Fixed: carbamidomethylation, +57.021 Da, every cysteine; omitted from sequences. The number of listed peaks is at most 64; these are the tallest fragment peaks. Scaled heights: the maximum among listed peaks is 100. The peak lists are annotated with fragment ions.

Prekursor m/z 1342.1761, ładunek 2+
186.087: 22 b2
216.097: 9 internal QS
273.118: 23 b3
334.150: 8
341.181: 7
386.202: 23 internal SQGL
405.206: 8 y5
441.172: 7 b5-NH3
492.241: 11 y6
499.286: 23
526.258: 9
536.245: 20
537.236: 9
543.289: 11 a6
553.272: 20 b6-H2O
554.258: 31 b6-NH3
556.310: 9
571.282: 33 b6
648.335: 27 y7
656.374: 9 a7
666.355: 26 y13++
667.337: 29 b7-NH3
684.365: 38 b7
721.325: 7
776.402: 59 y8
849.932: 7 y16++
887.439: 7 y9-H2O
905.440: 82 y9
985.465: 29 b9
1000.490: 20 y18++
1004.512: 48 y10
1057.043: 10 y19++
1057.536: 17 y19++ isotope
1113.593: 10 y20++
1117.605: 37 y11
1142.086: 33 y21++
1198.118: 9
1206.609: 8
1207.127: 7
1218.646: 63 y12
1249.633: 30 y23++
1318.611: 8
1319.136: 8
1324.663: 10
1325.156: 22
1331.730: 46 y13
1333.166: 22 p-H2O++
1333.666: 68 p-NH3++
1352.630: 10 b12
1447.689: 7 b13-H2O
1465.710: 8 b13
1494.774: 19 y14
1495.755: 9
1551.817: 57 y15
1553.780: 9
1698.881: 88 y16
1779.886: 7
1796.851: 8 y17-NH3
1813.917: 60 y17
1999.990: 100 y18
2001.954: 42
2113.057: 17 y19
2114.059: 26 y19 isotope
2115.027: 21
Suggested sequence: GQSQGLIWDFGYLTLVEQRSGGSGK
Reliability: high
PTMs: none
Error: -0.9 ppm
Backbone bonds with an ion: 19 of 24
Order taken from the database: G1-Q2, G21-K25

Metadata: The sample comes from Homo sapiens. Enzymatic digestion was performed using trypsin. Fragmentation: HCD.